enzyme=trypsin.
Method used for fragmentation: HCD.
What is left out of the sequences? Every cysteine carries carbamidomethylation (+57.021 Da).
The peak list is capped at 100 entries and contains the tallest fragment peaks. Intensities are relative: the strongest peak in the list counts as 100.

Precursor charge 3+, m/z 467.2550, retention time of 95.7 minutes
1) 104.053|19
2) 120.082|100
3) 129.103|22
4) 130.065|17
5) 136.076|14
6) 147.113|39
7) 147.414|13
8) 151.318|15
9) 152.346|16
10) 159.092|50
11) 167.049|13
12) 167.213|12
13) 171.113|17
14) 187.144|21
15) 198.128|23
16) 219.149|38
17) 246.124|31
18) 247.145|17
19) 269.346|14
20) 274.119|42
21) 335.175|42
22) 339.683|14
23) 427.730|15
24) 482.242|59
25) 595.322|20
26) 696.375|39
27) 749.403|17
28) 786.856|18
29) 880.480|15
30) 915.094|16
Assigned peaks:
ion	m/z
immonium F	120.082
y4	482.242
immonium W	159.092
SW internal	274.119
y3	335.175
y1	147.113
y6	696.375
a2	219.149
SW-28 internal	246.124
y1-18	129.103
y5	595.322
immonium M	104.053
y7-18	749.403
b2	247.145
y6-18^2	339.683
Peptide call: VFSWLATLFGMK
Conf.: 0.99
Elemental formula: C69H102N14O15S | Monoisotopic mass: 1398.7370 Da | Precursor mass error: +4.4 ppm | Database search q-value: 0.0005 | Precursor neutral mass: 1398.743 Da | Order not shown by the fragments: V1-F2, S3-A6, G10-M11